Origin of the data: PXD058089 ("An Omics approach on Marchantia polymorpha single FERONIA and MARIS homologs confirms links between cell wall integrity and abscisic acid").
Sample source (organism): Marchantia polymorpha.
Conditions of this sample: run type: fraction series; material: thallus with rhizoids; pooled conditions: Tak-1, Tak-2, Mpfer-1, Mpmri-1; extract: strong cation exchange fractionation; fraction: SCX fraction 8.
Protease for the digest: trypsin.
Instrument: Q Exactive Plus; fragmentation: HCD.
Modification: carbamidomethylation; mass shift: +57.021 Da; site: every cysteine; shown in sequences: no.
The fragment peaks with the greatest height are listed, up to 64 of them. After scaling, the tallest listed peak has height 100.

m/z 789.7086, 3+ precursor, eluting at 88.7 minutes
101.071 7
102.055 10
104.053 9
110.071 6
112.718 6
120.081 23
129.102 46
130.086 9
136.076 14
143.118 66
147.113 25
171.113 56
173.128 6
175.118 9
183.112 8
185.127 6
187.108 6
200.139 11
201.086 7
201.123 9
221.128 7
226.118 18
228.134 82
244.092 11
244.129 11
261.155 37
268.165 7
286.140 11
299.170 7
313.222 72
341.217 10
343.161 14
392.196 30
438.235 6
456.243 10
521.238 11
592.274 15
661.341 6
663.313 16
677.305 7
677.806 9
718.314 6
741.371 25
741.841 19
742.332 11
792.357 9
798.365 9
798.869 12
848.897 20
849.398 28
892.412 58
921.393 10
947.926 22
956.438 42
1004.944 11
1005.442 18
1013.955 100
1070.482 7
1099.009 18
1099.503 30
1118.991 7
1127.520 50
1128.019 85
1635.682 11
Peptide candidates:
#1 LGGIDQSTIERFEEEAAEMNK (0.99)
Elemental formula: C99H159N27O38S | Monoisotopic mass: 2366.1060 Da | Precursor mass error: -0.9 ppm | Share of listed intensity explained: 86% | Cleavages seen: 17 of 20 | Order not shown by the fragments: I9-E10, R11-E13
Peak assignments:
101.071 7 imm(Q)
102.055 10 imm(E)
104.053 9 imm(M)
110.071 6 n/a
112.718 6 n/a
120.081 23 imm(F)
129.102 46 y1-H2O
130.086 9 y1-NH3
136.076 14 n/a
143.118 66 a2
147.113 25 y1
171.113 56 b2
173.128 6 n/a
175.118 9 n/a
183.112 8 n/a
185.127 6 n/a
187.108 6 n/a
200.139 11 a3
201.086 7 internal EA
201.123 9 n/a
221.128 7 n/a
226.118 18 n/a
228.134 82 b3
244.092 11 internal DQ
244.129 11 y2-NH3
261.155 37 y2
268.165 7 n/a
286.140 11 internal GID
299.170 7 n/a
313.222 72 a4
341.217 10 b4
343.161 14 internal GGID
392.196 30 y3
438.235 6 b5-H2O
456.243 10 b5
521.238 11 y4
592.274 15 y5
661.341 6 n/a
663.313 16 y6
677.305 7 y11^2
677.806 9 y11^2 13C
718.314 6 n/a
741.371 25 n/a
741.841 19 n/a
742.332 11 n/a
792.357 9 y7
798.365 9 y13^2
798.869 12 y13^2 13C
848.897 20 y14^2
849.398 28 y14^2 13C
892.412 58 y15^2
921.393 10 y8
947.926 22 y16-NH3^2
956.438 42 y16^2
1004.944 11 y17-H2O^2
1005.442 18 y17-NH3^2
1013.955 100 y17^2
1070.482 7 y18^2
1099.009 18 y19^2
1099.503 30 y19^2 13C
1118.991 7 y20-NH3^2
1127.520 50 y20^2
1128.019 85 y20^2 13C
1635.682 11 n/a